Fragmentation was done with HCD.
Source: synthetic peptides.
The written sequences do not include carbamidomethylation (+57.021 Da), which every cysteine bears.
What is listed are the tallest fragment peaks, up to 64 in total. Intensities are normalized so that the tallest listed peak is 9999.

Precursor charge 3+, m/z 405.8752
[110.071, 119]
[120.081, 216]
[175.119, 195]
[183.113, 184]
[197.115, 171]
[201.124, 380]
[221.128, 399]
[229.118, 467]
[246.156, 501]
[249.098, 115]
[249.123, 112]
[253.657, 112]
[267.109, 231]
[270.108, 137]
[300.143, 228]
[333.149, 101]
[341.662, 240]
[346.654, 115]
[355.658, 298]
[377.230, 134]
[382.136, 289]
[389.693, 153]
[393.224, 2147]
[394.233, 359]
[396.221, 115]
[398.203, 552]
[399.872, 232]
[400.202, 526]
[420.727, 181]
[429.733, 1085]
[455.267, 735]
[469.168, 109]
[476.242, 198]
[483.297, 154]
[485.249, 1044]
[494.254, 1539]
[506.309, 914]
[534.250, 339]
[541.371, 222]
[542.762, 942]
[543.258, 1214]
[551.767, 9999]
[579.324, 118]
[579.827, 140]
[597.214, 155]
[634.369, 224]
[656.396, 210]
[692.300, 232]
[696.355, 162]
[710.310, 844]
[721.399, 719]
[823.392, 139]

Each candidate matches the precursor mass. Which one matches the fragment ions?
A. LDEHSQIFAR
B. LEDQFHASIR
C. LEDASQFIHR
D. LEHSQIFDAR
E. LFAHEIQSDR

(A)
Matches (b and y ions) = 15 for A, 3 for B, 3 for C, 3 for D and 2 for E.

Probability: 0.99
Annotated peaks: H immonium (110.071), F immonium (120.081), y1+ (175.119), y3++ (197.115), a2+ (201.124), b2+ (229.118), y2+ (246.156), internal EH-H2O (249.098), y4++ (253.657), internal EH (267.109), b6-H2O++ (346.654), b6++ (355.658), internal DEH (382.136), y3+ (393.224), precursor-H2O+++ (399.872), precursor-NH3+++ (400.202), y7-H2O++ (420.727), y7++ (429.733), internal DEHS (469.168), y8-H2O++ (485.249), y8++ (494.254), y4+ (506.309), y9-H2O++ (542.762), y9-NH3++ (543.258), y9++ (551.767), y5+ (634.369), b6-H2O+ (692.300), b6+ (710.310), y6+ (721.399), b7+ (823.392)